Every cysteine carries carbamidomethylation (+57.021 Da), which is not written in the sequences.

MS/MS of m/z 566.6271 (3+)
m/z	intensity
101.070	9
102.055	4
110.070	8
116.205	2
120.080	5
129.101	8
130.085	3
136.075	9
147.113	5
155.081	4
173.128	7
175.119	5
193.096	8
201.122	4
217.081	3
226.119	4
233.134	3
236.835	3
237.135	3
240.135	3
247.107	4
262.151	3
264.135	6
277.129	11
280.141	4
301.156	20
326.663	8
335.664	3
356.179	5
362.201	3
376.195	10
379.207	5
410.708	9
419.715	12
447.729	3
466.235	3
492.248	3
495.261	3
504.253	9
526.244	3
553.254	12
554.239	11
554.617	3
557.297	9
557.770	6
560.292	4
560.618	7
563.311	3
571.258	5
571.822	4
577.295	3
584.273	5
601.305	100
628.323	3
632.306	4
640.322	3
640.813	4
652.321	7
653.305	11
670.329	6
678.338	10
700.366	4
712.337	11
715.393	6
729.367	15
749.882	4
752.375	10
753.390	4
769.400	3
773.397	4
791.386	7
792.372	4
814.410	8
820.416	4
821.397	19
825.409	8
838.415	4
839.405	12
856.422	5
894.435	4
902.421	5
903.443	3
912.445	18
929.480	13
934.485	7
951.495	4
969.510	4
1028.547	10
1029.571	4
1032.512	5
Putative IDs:
1. QYAAHVVSLQPQNSR - almost certain, 99%
Calculated mass: 1696.8645 Da
Precursor error: -3.0 ppm
Protein: ER membrane protein complex subunit 2 (TGME49_267840, S8F224)
Protein positions: 214-228
Organism: Toxoplasma gondii
Order not shown by the fragments: Q1-H5
Labelled peaks: {"y1": 175.119, "y2": 262.151, "y3": 376.195, "y4": 504.253, "y5": 601.305, "y5²⁺": 301.156, "y6": 729.367, "y8": 929.480, "y9": 1028.547, "b5": 571.258, "b6": 670.329, "b6²⁺": 335.664, "b7": 769.400, "b8": 856.422, "b9": 969.510, "y5-NH3": 584.273, "y6-NH3": 712.337, "y6-H2O²⁺": 356.179, "y8-NH3": 912.445, "b5-H2O": 553.254, "b5-NH3": 554.239, "b5-H2O²⁺": 277.129, "b6-H2O": 652.321, "b6-NH3": 653.305, "b6-H2O²⁺": 326.663, "b7-NH3": 752.375, "b8-H2O": 838.415, "b8-NH3": 839.405, "b8-H2O²⁺": 419.715, "b9-H2O": 951.495, "a1": 101.070, "a2": 264.135, "p-H2O³⁺": 560.618, "SL-CO internal": 173.128, "SL internal": 201.122, "QP internal": 226.119, "HV internal": 237.135, "AAH internal": 280.141, "AAHV internal": 379.207, "Imm-H": 110.070, "Imm-Y": 136.075}

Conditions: The sample under study is from Toxoplasma gondii ME49. Sample details: strain: ME49; extract: in-gel tryptic digest. Proteins were proteolysed with trypsin. The instrument in this experiment was Orbitrap Eclipse.